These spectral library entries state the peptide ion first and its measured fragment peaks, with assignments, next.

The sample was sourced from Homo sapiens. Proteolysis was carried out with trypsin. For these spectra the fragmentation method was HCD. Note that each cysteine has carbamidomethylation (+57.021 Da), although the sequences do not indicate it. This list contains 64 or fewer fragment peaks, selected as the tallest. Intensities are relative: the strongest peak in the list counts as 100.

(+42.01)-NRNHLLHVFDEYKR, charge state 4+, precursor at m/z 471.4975
102.054; 18 <imm E>
110.071; 92 <imm H>
120.081; 58 <imm F>
129.102; 24
136.076; 100 <imm Y>
147.112; 17
157.134; 28
173.128; 11
175.119; 48 <y1>
185.128; 25
193.097; 11
201.123; 22
209.139; 12 <internal-HV-CO>
233.643; 34 <y3^2>
237.135; 14 <internal-HV>
249.160; 62
251.150; 22 <internal-HL>
268.638; 40
282.636; 44 <b4^2>
289.159; 28 <y4-H2O^2>
303.216; 27 <y2>
339.176; 28 <b5^2>
359.240; 12
375.236; 20
395.721; 15 <b6^2>
427.206; 15 <b3>
429.209; 15 <y6^2>
430.223; 25 <b10^3>
450.250; 23
450.751; 26
457.241; 12
464.249; 55 <b7^2>
466.275; 28 <y3>
467.244; 21 <precursor-NH3^4>
467.492; 31 <precursor-NH3^4 13C>
478.745; 11 <y7^2>
486.264; 13 <y11^3>
488.285; 16
503.295; 13
513.786; 19 <b8^2>
514.276; 15
542.215; 11
543.292; 11
547.276; 47 <y8^2>
564.266; 61 <b4>
595.321; 20 <y4>
599.253; 13
603.815; 26 <y9^2>
614.277; 13
614.772; 17
628.270; 11
641.284; 13
644.825; 25 <b10^2>
649.792; 13
665.325; 72
677.352; 16 <b5>
709.357; 15 <b11^2>
710.347; 33 <y5>
741.365; 13
772.420; 11 <b6-H2O>
778.415; 16
790.431; 29 <b6>
857.414; 54 <y6>
956.489; 17 <y7>
Probability correct: 99%